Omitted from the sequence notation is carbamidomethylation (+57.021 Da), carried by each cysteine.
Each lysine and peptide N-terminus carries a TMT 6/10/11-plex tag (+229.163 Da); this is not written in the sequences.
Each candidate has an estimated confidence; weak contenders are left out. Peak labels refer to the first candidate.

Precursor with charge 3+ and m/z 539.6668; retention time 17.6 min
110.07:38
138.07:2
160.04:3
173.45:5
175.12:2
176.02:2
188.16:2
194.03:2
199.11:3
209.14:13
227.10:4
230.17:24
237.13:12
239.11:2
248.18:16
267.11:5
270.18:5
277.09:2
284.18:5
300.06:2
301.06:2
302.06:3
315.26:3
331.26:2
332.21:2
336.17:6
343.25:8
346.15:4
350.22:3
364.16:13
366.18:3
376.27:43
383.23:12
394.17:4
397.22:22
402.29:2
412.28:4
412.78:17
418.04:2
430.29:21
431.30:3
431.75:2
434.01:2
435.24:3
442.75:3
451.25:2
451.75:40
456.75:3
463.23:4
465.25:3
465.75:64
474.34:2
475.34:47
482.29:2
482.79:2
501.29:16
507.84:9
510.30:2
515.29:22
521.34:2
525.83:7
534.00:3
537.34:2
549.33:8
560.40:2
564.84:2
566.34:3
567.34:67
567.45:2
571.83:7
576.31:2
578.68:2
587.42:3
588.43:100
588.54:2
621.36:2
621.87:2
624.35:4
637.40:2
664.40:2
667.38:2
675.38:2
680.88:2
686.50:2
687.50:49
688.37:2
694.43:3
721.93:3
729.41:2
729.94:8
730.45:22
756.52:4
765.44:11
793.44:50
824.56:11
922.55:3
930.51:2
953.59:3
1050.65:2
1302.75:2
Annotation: y3 (588.43); b3 (567.34); b6^2 (465.75); b5 (793.44); y4 (687.50); y2 (475.34); y1 (376.27); Imm-H (110.07); whole tag (230.17); b7^2 (515.29); b5^2 (397.22); b2 (430.29); y5^2 (412.78); internal-HV-28 (209.14); internal-HPE (364.16); internal-HV (237.13); a5 (765.44); y5 (824.56); b3-18 (549.33); b1 (343.25); y7^2 (525.83); b8^2 (571.83); internal-EH (267.11); b3^2 (284.18); b2-18 (412.28); internal-PE (227.10); internal-HPE-18 (346.15); internal-PEHV (463.23); internal-PE-28 (199.11); b6-18^2 (456.75); internal-HVL (350.22); a1 (315.26); internal-EHV (366.18); internal-PEHVLV (675.38); a2 (402.29); y7 (1050.65); b9^2 13C (621.87); b9^2 (621.36); b4 (664.40)
Top hit: LSHPEHVLVK - confident, 99%
Modifications: only the fixed ones
Elemental formula: C69[13C]8H127N17[15N]2O18
Calculated mass: 1615.9816 Da
Intensity explained: 74%
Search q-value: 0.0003
Protein match: Coatomer subunit epsilon-1 (At1g30630, Q9SA78)
Residues: 266-275
Measured neutral mass: 1615.979 Da
Residues the ladder does not order: none

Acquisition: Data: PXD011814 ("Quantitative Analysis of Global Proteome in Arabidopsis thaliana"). Species of origin: Arabidopsis thaliana. Sample details: material: seedling. Digest: trypsin. MS/MS on Q Exactive, fragmentation by HCD.